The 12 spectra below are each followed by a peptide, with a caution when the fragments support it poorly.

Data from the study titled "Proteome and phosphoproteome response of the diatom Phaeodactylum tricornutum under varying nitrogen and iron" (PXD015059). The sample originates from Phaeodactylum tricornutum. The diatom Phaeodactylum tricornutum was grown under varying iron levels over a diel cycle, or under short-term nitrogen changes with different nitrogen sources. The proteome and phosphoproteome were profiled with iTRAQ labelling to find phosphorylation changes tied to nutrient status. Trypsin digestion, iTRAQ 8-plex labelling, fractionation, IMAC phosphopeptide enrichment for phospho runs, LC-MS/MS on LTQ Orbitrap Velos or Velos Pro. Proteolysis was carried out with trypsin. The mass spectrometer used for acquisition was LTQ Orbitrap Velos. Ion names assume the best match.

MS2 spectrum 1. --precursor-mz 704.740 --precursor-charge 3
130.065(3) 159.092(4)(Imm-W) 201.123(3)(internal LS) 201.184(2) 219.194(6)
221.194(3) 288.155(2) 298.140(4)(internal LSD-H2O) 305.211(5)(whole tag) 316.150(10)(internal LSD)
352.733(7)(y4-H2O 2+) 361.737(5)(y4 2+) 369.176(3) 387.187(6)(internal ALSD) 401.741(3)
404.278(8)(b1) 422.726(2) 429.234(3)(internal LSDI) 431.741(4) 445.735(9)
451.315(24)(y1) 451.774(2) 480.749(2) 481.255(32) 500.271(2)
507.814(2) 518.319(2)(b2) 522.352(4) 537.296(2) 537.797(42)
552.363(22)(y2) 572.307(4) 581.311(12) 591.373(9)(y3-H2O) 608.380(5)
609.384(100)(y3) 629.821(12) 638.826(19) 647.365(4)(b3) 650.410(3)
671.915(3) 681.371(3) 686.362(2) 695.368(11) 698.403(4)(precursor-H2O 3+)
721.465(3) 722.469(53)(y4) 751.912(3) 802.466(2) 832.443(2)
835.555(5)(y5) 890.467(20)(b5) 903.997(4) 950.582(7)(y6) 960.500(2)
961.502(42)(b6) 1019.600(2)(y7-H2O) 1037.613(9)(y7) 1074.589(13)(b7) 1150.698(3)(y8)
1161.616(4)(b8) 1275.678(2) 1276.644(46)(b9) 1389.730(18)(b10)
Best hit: [iTRAQ8plex]-VNEGWALSDIIGTK[iTRAQ8plex] via the M+1 peak, high
Modified residues: an iTRAQ 8-plex tag on the N-terminus and an iTRAQ 8-plex tag on K14
Explained intensity: 67%

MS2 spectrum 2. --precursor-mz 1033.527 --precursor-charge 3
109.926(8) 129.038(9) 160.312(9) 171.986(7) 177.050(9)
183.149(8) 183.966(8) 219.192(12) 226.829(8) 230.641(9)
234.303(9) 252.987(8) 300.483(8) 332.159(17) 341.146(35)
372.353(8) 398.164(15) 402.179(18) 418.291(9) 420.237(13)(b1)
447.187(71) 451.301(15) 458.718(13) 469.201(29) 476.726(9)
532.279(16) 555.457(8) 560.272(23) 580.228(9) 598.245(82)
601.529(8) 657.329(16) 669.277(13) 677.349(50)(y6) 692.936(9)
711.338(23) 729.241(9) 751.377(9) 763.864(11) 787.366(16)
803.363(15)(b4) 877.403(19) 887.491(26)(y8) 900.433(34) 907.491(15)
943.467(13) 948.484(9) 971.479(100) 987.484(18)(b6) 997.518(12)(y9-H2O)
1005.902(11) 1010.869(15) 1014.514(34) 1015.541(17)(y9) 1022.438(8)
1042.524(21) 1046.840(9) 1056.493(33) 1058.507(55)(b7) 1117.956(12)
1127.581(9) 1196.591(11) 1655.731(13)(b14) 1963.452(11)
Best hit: [iTRAQ8plex]-DGYM[Dioxidation]LAAPGGEGAEITTIQPLPFSDLV, low

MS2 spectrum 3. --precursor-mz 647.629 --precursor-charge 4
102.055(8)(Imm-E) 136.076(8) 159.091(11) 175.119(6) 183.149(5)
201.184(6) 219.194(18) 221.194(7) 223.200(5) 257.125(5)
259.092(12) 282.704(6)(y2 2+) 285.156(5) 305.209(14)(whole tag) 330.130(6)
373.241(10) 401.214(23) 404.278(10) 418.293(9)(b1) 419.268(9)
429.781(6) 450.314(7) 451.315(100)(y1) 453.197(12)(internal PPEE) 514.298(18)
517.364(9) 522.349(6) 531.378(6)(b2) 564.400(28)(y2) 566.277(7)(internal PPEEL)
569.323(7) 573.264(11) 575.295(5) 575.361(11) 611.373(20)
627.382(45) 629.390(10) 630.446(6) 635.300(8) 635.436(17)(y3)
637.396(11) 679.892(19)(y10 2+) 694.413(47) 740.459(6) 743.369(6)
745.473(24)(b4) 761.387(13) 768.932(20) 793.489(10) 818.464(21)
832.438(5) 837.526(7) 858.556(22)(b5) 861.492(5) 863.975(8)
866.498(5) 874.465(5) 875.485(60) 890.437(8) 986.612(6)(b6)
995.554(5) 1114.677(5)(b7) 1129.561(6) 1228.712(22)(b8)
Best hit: [iTRAQ8plex]-LIDVIQQNPPEELSAALK[iTRAQ8plex] via the M+1 peak, high
Modified residues: an iTRAQ 8-plex tag on the N-terminus and an iTRAQ 8-plex tag on K18
Explained intensity: 35%

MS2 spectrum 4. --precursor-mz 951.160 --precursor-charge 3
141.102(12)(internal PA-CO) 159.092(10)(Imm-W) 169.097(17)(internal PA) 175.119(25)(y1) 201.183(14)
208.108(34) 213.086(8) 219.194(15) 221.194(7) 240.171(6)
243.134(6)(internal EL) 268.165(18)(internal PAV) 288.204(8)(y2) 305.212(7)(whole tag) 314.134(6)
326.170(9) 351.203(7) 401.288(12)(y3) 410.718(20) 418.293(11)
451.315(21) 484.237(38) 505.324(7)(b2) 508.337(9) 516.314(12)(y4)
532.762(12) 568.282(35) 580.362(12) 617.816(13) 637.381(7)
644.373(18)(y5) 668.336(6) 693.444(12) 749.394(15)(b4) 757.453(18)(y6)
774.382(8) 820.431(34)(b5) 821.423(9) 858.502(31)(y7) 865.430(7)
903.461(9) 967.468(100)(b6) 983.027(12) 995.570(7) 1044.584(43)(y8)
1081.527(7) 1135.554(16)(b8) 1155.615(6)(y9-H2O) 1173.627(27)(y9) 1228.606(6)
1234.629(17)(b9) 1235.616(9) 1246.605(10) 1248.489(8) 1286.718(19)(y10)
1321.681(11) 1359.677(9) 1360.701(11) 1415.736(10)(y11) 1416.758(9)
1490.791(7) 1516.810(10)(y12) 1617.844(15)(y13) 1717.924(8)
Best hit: [iTRAQ8plex]-TVEN[Deamidated]AM[Oxidation]PAVTTELEWTIQDLLR, fairly high
Modified residues: an iTRAQ 8-plex tag on the N-terminus, deamidation on N4 and oxidation on M6
Explained intensity: 53%

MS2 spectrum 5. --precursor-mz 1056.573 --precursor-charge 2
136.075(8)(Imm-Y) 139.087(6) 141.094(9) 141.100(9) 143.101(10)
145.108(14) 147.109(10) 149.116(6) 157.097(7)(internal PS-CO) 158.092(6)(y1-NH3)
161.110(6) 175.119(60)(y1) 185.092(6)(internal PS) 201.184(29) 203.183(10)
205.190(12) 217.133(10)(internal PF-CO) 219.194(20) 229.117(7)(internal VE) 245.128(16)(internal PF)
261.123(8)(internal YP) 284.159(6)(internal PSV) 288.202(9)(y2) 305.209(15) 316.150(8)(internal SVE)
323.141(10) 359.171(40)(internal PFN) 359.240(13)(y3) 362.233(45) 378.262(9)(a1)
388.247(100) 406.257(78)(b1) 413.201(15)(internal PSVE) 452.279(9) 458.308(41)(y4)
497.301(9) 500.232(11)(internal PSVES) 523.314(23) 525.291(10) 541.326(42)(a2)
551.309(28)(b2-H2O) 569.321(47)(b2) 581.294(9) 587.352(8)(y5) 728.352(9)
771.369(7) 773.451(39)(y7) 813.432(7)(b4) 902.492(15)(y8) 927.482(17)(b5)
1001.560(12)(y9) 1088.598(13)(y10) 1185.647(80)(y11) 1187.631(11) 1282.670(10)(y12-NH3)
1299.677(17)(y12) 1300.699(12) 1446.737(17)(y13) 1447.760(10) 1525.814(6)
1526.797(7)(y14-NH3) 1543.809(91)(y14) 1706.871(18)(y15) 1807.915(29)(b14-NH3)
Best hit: [iTRAQ8plex]-TYPFNPSVESVQ[Deamidated]VALR, high
Modified residues: an iTRAQ 8-plex tag on the N-terminus and deamidation on Q12
Explained intensity: 67%

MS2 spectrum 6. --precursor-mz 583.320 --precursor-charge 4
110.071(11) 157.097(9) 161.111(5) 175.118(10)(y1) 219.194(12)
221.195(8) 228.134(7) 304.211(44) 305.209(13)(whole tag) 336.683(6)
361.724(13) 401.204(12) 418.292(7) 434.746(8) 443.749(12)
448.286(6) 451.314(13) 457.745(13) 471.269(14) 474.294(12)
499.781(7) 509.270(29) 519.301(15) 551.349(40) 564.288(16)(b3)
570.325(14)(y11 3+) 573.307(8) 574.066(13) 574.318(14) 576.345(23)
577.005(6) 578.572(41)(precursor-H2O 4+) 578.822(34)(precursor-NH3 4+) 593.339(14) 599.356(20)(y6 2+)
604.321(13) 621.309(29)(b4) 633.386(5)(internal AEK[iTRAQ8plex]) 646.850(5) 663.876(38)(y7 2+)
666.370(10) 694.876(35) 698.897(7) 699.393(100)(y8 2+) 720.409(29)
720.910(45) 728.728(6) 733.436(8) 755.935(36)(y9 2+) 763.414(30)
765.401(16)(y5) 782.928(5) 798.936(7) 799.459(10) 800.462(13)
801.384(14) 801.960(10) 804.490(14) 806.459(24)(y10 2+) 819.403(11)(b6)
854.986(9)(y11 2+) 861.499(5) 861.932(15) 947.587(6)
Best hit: [iTRAQ8plex]-GSDGPTLAEK[iTRAQ8plex]WQLYR via the M+1 peak, high
Modified residues: an iTRAQ 8-plex tag on the N-terminus and an iTRAQ 8-plex tag on K10
Explained intensity: 38%

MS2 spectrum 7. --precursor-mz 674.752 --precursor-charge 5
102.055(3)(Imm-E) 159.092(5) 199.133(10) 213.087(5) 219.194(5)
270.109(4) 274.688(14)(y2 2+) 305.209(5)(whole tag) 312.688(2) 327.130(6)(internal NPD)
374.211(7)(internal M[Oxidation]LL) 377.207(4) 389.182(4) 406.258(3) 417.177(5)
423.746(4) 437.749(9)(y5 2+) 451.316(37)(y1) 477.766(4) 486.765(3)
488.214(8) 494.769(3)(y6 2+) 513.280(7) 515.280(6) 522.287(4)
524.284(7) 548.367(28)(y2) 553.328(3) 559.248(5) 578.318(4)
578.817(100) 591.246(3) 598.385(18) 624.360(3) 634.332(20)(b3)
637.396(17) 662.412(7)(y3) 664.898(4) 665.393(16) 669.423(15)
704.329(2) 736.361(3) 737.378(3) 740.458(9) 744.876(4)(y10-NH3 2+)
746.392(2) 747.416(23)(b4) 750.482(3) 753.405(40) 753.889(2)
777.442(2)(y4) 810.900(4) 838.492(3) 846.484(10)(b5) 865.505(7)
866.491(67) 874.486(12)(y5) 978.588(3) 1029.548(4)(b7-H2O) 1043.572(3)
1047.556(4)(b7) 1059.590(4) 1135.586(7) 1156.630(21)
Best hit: [iTRAQ8plex]-AEEIVNSLGSDAM[Oxidation]LLQQFNNPDNPK[iTRAQ8plex] via the M+1 peak, medium; or [iTRAQ8plex]-AEEIVNSLGSDAM[Oxidation]LLQQFN[Deamidated]NPDNPK[iTRAQ8plex], very low

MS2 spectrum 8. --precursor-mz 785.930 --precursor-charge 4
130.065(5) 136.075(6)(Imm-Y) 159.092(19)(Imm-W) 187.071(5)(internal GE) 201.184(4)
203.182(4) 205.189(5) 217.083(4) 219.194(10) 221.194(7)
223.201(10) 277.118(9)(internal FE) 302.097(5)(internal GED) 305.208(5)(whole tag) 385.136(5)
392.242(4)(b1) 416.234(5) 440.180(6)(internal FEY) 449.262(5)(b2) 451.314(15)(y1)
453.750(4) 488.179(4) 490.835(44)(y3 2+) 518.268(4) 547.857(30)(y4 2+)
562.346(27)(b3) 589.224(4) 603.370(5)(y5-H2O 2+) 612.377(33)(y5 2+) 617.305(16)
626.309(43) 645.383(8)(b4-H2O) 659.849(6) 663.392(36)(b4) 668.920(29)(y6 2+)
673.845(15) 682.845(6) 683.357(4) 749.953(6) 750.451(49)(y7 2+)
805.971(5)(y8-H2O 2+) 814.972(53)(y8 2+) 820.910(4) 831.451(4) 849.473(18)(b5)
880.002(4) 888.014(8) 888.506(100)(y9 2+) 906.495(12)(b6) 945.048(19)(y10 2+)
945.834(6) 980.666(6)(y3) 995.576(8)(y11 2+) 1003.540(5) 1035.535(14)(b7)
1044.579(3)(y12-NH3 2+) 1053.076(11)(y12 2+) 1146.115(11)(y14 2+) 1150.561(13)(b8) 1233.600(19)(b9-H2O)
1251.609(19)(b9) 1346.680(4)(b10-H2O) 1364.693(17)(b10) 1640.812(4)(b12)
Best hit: [iTRAQ8plex]-SGITWGEDTLFEYLENPK[iTRAQ8plex]K[iTRAQ8plex] via the M+1 peak, high
Modified residues: an iTRAQ 8-plex tag on the N-terminus, an iTRAQ 8-plex tag on K18 and an iTRAQ 8-plex tag on K19
Explained intensity: 77%

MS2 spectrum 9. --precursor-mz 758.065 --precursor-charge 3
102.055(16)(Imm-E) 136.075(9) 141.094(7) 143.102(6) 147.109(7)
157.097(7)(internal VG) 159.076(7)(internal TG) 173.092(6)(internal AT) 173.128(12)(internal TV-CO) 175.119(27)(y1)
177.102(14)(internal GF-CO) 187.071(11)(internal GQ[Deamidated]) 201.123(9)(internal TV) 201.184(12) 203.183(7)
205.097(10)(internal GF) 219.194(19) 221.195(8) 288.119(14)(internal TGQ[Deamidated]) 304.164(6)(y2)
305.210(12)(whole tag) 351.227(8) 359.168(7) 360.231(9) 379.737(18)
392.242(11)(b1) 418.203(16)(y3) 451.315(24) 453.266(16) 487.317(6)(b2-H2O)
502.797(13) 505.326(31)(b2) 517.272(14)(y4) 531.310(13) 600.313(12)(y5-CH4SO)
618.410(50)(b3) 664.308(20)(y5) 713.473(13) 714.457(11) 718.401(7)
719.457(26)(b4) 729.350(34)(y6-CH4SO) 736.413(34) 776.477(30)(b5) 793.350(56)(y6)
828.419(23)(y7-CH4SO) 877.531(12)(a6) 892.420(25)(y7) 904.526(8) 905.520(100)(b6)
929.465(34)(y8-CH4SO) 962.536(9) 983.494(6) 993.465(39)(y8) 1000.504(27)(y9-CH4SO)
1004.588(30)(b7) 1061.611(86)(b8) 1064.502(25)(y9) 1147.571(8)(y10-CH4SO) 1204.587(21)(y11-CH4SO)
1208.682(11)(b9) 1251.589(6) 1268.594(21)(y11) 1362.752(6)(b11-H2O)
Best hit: [iTRAQ8plex]-SLLTGQ[Deamidated]VGFATVEM[Oxidation]VNER, high
Modified residues: an iTRAQ 8-plex tag on the N-terminus, deamidation on Q6 and oxidation on M14
Explained intensity: 77%

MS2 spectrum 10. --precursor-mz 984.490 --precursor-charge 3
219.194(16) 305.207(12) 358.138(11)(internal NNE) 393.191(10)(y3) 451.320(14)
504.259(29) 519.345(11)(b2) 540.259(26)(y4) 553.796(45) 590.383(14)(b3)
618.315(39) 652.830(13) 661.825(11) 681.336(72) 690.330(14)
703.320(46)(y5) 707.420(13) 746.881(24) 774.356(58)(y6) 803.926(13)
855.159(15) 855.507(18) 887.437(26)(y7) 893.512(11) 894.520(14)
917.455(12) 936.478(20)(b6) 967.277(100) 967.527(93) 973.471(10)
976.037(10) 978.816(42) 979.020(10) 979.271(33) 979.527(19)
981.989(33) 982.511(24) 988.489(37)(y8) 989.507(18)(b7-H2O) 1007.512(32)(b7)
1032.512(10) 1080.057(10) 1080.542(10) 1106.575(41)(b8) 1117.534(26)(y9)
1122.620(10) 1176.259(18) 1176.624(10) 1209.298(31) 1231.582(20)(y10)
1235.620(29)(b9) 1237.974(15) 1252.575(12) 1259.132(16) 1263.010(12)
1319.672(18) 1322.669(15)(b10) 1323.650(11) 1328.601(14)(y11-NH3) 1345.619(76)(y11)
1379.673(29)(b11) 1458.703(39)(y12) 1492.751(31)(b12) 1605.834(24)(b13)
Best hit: [iTRAQ8plex]-TIAC[Carbamidomethyl]GEAVESGLINNETLAYFM[Oxidation]AR via the M+1 peak, high
Modified residues: an iTRAQ 8-plex tag on the N-terminus, carbamidomethylation on C4 and oxidation on M22
Explained intensity: 41%

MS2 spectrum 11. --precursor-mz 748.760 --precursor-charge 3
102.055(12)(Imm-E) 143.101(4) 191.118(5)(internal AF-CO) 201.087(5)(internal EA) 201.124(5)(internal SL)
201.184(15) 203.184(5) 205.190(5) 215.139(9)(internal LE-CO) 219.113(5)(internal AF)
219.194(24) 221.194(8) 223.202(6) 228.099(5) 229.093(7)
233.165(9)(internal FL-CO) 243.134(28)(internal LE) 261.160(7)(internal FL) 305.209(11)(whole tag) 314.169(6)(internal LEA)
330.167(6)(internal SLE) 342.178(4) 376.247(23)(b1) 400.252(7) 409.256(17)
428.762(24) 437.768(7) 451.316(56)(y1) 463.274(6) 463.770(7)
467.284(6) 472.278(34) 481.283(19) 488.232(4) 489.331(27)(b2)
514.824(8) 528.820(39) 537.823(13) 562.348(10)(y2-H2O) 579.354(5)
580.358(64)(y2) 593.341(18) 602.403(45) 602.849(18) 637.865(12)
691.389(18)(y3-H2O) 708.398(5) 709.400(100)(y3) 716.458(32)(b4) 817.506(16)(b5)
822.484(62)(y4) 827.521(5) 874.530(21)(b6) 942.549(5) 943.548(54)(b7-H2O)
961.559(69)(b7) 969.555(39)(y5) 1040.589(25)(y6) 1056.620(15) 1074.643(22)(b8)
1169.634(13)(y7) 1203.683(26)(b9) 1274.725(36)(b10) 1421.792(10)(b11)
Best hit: [iTRAQ8plex]-ALLNTGSLEAFLEEK[iTRAQ8plex] via the M+1 peak, high
Modified residues: an iTRAQ 8-plex tag on the N-terminus and an iTRAQ 8-plex tag on K15
Explained intensity: 67%

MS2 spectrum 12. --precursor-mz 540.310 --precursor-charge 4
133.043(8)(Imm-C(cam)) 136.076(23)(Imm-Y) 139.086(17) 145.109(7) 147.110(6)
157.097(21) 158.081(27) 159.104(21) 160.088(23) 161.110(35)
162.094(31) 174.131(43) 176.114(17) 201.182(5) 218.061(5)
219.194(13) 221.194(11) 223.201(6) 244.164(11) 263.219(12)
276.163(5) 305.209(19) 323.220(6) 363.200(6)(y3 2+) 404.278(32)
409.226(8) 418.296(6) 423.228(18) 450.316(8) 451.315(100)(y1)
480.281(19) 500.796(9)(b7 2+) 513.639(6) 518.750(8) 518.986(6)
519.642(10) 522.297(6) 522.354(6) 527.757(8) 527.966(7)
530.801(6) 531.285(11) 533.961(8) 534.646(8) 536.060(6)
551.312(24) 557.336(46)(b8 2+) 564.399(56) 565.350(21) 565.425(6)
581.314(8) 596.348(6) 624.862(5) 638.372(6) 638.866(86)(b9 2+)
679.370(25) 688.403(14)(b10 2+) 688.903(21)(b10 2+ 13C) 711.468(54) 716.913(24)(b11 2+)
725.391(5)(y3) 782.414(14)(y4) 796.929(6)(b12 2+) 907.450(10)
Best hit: [iTRAQ8plex]-GVNRPTAIYVGC[Carbamidomethyl]NK[iTRAQ8plex] via the M+1 peak, high
Modified residues: an iTRAQ 8-plex tag on the N-terminus, carbamidomethylation on C12 and an iTRAQ 8-plex tag on K14
Explained intensity: 33%